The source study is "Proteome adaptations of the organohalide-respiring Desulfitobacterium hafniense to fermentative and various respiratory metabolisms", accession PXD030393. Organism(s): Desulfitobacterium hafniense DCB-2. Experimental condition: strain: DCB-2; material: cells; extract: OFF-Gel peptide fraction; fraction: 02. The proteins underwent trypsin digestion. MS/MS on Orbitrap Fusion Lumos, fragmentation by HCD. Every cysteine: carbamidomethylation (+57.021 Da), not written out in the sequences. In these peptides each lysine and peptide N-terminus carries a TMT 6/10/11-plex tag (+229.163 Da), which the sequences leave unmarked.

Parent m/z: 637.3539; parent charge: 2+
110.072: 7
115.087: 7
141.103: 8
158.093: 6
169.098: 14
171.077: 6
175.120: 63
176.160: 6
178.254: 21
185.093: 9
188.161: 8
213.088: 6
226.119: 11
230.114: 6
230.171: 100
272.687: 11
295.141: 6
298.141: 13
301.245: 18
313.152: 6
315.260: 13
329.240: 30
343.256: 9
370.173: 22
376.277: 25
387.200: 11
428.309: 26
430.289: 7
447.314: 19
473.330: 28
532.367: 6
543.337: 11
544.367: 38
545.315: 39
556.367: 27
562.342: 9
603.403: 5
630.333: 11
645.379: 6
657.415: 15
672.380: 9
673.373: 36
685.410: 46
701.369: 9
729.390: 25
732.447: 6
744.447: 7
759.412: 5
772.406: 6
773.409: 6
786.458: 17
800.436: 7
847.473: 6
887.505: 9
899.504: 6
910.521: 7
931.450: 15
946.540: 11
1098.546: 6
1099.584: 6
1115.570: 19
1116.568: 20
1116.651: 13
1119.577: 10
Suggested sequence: LSDQLTPDR (prob. 0.99)
PTMs: only the fixed ones | Monoisotopic mass: 1272.6877 Da | Error: +4.4 ppm | Intensity explained: 39% | Bond coverage: 7 of 8 | Protein match: ABC transporter substrate-binding protein (Dhaf_1947, B8FR72) | Residues: 157-165 | Protein's organism: Desulfitobacterium hafniense | Measured neutral mass: 1272.693 Da | Residues the ladder does not order: P7-D8
Peak annotations: 175.120 y1, 387.200 y3, 729.390 y6, 931.450 y8, 343.256 b1, 430.289 b2, 545.315 b3, 673.373 b4, 786.458 b5, 887.505 b6, 1099.584 b8, 158.093 y1-NH3, 370.173 y3-NH3, 315.260 a1, 645.379 a4, 230.171 intact tag